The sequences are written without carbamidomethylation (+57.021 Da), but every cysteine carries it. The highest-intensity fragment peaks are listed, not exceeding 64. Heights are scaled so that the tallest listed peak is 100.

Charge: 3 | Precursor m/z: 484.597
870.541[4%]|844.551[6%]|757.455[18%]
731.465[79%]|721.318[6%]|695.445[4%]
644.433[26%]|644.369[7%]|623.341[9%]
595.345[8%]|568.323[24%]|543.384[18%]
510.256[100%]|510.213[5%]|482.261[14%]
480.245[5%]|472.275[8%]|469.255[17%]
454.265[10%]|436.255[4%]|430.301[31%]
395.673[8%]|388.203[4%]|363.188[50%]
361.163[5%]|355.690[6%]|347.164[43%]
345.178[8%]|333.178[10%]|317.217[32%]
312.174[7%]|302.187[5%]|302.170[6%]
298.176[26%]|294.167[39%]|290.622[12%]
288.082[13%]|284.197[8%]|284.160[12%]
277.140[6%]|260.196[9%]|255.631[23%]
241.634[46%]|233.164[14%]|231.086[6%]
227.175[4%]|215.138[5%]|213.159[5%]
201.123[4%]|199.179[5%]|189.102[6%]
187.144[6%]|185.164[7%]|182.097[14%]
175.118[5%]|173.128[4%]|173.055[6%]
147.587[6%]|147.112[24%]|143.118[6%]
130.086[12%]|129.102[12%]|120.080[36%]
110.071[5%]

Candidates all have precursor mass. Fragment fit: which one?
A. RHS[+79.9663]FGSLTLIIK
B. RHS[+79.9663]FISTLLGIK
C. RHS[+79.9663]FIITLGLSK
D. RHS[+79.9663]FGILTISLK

B, which is RHS[+79.9663]FISTLLGIK.

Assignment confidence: confident
Identified fragments: {"b_4-H3PO4": 510.256, "y_7": 731.465, "b_3-H3PO4": 363.188, "b_2": 294.167, "imm F": 120.080, "y_3": 317.217, "y_4": 430.301, "y_6": 644.433, "y_1": 147.112, "b_4-H3PO4++": 255.631, "y_5": 543.384, "b_3-H3PO4++": 182.097, "int(IST-H2O)": 284.160, "y_1-NH3": 130.086, "y_1-H2O": 129.102, "y_2": 260.196, "b_5-H3PO4": 623.341, "int(LLG)": 284.197, "b_6-H2O++": 395.673, "b_5-H3PO4++": 312.174, "int(IST)": 302.170, "y_8": 844.551, "b_5": 721.318, "b_6-H3PO4++": 355.690, "int(TL-CO)": 187.144, "b_2-NH3": 277.140, "b_3++": 231.086, "b_2++": 147.587, "int(TL)": 215.138, "b_5++": 361.163, "imm H": 110.071, "int(LL-CO)": 199.179, "int(IS-CO)": 173.128, "int(IS)": 201.123, "int(LL)": 227.175}